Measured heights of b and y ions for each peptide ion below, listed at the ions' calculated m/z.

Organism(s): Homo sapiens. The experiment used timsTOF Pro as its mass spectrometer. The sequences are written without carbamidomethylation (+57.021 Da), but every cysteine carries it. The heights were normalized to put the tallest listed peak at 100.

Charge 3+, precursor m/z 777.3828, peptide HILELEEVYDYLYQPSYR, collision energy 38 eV
425.214 16 y3+
493.277 50 b4+
522.267 25 y4+
563.793 72 b9++
606.361 50 b5+
621.306 63 b10++
650.326 73 y5+
735.404 62 b6+
813.389 69 y6+
864.446 54 b7+
926.473 100 y7+
963.515 44 b8+
1204.563 26 y9+
1241.605 55 b10+
1404.668 43 b11+

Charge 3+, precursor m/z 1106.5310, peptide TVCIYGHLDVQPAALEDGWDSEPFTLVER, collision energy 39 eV
304.162 54 y2+
361.154 63 b3+
403.230 46 y3+
516.314 71 y4+
617.362 31 y5+
692.340 73 b12++
727.858 90 b13++
763.377 62 b14++
819.919 39 b15++
831.382 35 b7+
840.381 41 y14++
861.483 61 y7+
896.923 71 y15++
941.954 62 b17++
970.465 52 b18++
990.525 46 y8+
1016.487 70 y18++
1059.493 13 b9+
1063.504 32 b19++
1077.557 19 y9+
1121.018 43 b20++
1158.561 70 b10+
1164.534 29 b21++
1192.584 34 y10+
1229.055 100 b22++
1286.620 15 b11+
1435.685 14 y12+
1454.710 43 b13+
1458.182 23 b26++
1507.716 58 b27++
1525.747 21 b14+
1572.237 67 b28++

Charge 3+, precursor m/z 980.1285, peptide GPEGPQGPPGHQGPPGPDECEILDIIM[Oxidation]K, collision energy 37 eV
520.316 85 y4+
566.257 32 b6+
598.776 85 b13++
623.278 62 b7+
635.343 76 y5+
647.302 100 b14++
720.331 88 b8+
748.427 29 y6+
861.511 63 y7+
990.554 20 y8+
1095.979 78 b22++
1139.523 64 b12+
1158.554 71 y21++
1328.131 82 y25++

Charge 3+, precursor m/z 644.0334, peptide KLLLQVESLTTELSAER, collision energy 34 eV
304.162 21 y2+
355.270 17 b3+
375.199 13 y3+
462.231 56 y4+
468.354 14 b4+
512.824 20 b9++
563.348 26 b10++
575.315 52 y5+
596.413 40 b5+
695.481 34 b6+
704.357 87 y6+
805.405 92 y7+
824.524 19 b7+
878.491 19 b16++
906.453 100 y8+
911.556 39 b8+
1019.537 27 y9+
1024.640 60 b9+
1106.569 17 y10+
1125.688 25 b10+
1235.611 19 y11+

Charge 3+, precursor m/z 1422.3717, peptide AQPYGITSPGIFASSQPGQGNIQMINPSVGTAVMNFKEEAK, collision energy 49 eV
630.325 52 b6+
662.832 79 y12++
818.404 100 b8+
861.430 96 y16++
1085.563 86 b11+
1095.550 61 y9+
1232.631 50 b12+
1394.692 59 y26++
1423.725 68 y13+

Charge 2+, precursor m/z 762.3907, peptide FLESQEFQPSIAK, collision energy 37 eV
261.160 53 b2+
390.202 71 b3+
418.266 57 y4+
477.234 50 b4+
515.319 93 y5+
605.293 59 b5+
643.377 21 y6+
734.336 59 b6+
790.446 86 y7+
881.404 66 b7+
919.488 100 y8+
1009.463 50 b8+
1047.547 60 y9+
1134.579 21 y10+
1263.622 21 y11+
1306.631 32 b11+